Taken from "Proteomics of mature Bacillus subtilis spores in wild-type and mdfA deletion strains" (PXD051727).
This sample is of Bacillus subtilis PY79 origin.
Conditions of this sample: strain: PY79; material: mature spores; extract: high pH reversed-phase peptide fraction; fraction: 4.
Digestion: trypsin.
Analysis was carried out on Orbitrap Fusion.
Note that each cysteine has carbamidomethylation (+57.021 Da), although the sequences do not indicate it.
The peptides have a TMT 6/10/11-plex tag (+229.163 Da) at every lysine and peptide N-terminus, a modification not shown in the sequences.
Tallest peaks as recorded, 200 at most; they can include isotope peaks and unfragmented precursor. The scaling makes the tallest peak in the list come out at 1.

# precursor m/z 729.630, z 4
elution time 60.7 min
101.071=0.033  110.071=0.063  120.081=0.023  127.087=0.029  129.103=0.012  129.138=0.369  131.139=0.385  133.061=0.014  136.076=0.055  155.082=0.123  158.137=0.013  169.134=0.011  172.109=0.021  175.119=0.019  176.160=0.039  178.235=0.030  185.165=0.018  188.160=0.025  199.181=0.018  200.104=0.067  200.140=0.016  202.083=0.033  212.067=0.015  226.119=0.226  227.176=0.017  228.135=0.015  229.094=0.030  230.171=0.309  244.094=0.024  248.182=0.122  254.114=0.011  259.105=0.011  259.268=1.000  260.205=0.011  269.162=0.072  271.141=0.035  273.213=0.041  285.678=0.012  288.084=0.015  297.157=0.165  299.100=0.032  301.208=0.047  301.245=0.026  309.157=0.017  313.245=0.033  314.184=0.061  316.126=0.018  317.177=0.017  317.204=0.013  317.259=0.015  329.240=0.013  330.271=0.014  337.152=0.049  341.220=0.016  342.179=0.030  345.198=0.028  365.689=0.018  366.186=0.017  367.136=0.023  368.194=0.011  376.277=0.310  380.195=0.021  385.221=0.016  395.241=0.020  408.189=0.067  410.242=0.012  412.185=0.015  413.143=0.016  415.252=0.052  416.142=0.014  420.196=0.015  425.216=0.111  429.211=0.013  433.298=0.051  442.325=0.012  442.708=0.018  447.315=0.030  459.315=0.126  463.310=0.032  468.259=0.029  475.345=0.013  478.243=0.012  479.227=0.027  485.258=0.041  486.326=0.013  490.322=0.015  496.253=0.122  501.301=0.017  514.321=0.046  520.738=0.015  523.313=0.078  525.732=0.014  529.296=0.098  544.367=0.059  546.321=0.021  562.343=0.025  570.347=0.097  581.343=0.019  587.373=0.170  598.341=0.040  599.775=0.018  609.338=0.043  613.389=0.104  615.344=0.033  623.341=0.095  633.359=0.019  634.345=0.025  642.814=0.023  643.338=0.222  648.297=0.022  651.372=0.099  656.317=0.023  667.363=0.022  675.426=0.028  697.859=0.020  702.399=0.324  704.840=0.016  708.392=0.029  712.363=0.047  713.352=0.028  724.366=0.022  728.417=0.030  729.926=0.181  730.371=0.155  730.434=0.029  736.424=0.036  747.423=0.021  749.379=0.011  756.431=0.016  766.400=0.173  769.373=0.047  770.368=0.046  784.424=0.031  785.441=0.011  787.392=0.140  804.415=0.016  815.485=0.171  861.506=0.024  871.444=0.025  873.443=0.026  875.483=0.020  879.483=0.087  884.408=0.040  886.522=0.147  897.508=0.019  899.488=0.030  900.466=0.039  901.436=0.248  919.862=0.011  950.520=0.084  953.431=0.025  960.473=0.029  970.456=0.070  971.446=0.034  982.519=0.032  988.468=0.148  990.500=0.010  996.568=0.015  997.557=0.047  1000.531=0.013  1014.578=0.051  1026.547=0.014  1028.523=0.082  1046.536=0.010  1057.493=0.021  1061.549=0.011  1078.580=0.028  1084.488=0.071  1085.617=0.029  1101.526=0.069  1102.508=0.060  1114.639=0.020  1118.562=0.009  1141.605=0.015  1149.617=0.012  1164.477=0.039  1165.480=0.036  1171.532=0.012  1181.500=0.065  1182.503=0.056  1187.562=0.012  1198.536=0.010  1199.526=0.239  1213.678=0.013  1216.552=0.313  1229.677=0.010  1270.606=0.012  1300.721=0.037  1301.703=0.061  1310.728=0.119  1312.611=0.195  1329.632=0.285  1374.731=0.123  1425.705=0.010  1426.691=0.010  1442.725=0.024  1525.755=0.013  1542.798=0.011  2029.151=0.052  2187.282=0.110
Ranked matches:
1. ANNNSGNSNNLLVPGAAQAIDQM[+15.9949]K	almost certain
Modified residues: oxidation on M23; Formula: C115[13C]8H205N35[15N]2O42S; Share of listed intensity explained: 55%; Bond coverage: 20 of 23; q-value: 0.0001; Protein: Small, acid-soluble spore protein A (sspA, P04831)
Peak identities: 376.277 [y1 +K], 523.313 [y2 +M[+15.9949]], 651.372 [y3 +Q], 766.400 [y4 +D], 879.483 [y5 +I], 950.520 [y6 +A], 1078.580 [y7 +Q], 1149.617 [y8 +A], 1374.731 [y11 +PGA], 301.208 [b1 +A], 415.252 [b2 +N], 529.296 [b3 +N], 643.338 [b4 +N], 787.392 [b6 +SG], 901.436 [b7 +N], 988.468 [b8 +S], 1102.508 [b9 +N], 1216.552 [b10 +N], 1329.632 [b11 +L], 1442.725 [b12 +L], 459.315 [y2-64], 587.373 [y3-64], 633.359 [y3-18], 634.345 [y3-17], 702.399 [y4-64], 749.379 [y4-17], 815.485 [y5-64], 886.522 [y6-64], 1014.578 [y7-64], 1061.549 [y7-17], 1085.617 [y8-64], 1213.678 [y10-64], 1310.728 [y11-64], 712.363 [b5-18], 884.408 [b7-17], 970.456 [b8-18], 971.446 [b8-17], 1198.536 [b10-18], 1199.526 [b10-17], 1312.611 [b11-17], 1425.705 [b12-17], 273.213 [a1], 501.301 [a3], 615.344 [a4], 873.443 [a7], 960.473 [a8], 200.104 [internal GAA], 226.119 [internal PGA], 259.105 [internal NSG], 271.141 [internal AAQ], 297.157 [internal PGAA], 316.126 [internal NNS], 341.220 [internal NLL], 342.179 [internal NNL], 425.216 [internal PGAAQ], 429.211 [internal SNNL], 496.253 [internal PGAAQA], 101.071 [imm Q], 230.171 [whole tag], 129.138 [tag reporter], 131.139 [tag reporter]
Looks chimeric with: GNIVDGDQIM[+15.9949]YICSK (3+, m/z 729.71): 463.310 [y2], 514.321 [b3], 613.389 [b4], 623.341 [y3], 728.417 [b5], 736.424 [y4], 785.441 [b6], 899.488 [y5], 900.466 [b7], 1028.523 [b8], 1141.605 [b9]